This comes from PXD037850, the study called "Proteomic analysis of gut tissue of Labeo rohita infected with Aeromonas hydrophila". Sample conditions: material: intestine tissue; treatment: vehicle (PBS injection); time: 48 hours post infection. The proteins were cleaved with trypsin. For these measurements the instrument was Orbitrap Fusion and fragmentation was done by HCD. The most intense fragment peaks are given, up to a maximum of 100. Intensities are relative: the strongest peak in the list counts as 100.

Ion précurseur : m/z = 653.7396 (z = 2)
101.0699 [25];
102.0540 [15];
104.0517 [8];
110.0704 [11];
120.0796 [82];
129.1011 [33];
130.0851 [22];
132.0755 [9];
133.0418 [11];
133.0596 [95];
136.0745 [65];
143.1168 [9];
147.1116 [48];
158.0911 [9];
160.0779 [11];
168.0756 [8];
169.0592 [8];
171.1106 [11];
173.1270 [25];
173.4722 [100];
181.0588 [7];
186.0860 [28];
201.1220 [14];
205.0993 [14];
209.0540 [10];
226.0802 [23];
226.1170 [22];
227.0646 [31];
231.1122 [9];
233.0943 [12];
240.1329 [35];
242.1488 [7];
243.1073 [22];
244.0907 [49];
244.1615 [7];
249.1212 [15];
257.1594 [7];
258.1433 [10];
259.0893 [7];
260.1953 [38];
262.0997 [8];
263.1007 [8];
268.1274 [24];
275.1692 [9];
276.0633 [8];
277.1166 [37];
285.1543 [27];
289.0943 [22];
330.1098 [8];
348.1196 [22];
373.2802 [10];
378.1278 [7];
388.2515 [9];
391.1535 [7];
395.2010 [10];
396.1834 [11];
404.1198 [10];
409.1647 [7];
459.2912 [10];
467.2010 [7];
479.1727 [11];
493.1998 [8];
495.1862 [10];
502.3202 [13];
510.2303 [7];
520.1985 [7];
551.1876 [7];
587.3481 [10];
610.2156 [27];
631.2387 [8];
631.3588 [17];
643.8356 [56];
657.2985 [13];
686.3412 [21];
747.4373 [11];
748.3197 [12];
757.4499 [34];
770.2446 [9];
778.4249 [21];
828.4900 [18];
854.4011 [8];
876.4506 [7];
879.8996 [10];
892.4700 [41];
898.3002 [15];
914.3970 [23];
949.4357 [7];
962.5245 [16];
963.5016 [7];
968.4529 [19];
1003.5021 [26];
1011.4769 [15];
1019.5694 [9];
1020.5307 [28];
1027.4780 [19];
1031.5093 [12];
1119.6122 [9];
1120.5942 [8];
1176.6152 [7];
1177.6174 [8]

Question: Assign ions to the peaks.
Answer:
y1	133.06
y2	262.10
y3	409.16
b2	233.09
b3	348.12
b4	495.19
b5	610.22
b6	770.24
b7	898.30
y2-H2O	244.09
y3-H2O	391.15
y4-NH3	520.20
b3-H2O	330.11
a2	205.10
int DFD	378.13
int DC[Carbamidomethyl]Q	404.12
int TDFD	479.17
int FDC[Carbamidomethyl]Q	551.19
Imm-Q	101.07
Imm-E	102.05
Imm-M	104.05
Imm-F	120.08
Imm-C(cam)	133.04

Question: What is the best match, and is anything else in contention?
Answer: MTDFDC[Carbamidomethyl]QFEN
ID confidence: 0.99

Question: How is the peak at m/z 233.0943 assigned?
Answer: The peak at m/z 233.0943 belongs to b2, i.e. the first 2 residues (MT), charge 1+.

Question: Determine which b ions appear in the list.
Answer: b2, b3, b4, b5, b6 and b7.

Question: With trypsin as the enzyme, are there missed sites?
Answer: No missed sites.

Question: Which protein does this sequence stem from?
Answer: Dermatopontin (H4Q32_012120, A0ABQ8ML37), residues 186 to 195.